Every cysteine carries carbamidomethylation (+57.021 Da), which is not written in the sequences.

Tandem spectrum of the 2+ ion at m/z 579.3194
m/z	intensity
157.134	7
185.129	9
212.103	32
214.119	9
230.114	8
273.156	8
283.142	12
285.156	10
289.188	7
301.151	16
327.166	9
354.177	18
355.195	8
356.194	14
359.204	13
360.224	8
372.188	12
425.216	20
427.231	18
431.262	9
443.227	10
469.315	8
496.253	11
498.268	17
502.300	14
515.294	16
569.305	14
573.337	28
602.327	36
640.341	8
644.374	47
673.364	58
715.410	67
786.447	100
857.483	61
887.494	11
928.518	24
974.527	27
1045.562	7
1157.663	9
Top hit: ASAAAALAPSATR
Confidence: fairly confident, 90%
Not ruled out: none
Calculated monoisotopic mass: 1156.6200 Da | Share of listed intensity explained: 57% | Cleavages seen: 5 of 12 | Organism: Homo sapiens | Precursor neutral mass: 1156.624 Da | Residues whose order the peaks leave open: A1-A3, A8-R13
Ions assigned: 786.447 (y8) | 715.410 (y7) | 857.483 (y9) | 602.327 (y6) | 212.103 (b3-H2O) | 928.518 (y10) | 425.216 (b6-H2O) | 354.177 (b5-H2O) | 301.151 (b4) | 283.142 (b4-H2O) | 372.188 (b5) | 285.156 (int AAAA) | 443.227 (b6) | 185.129 (int AL) | 327.166 (int APSA) | 214.119 (int AAA) | 230.114 (b3) | 273.156 (a4) | 157.134 (int AL-CO)

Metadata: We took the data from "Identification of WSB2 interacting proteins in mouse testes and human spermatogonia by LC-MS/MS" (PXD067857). Species in the dataset: Homo sapiens and Mus musculus. Anti-WSB2 or IgG immunoprecipitation with Protein A Dynabeads, SDS elution, SDS-PAGE, in-gel reduction, alkylation and trypsin digestion, C18 StageTip cleanup; Orbitrap Fusion Lumos HCD, label-free quantification. Sample details: material: spermatogonia cell line lysate; treatment: anti-WSB2 pull-down. Peptides were generated by digestion with trypsin. Instrument used: Orbitrap Fusion Lumos. Fragment m/z values are singly charged equivalents where a charge could be assigned, and as recorded otherwise.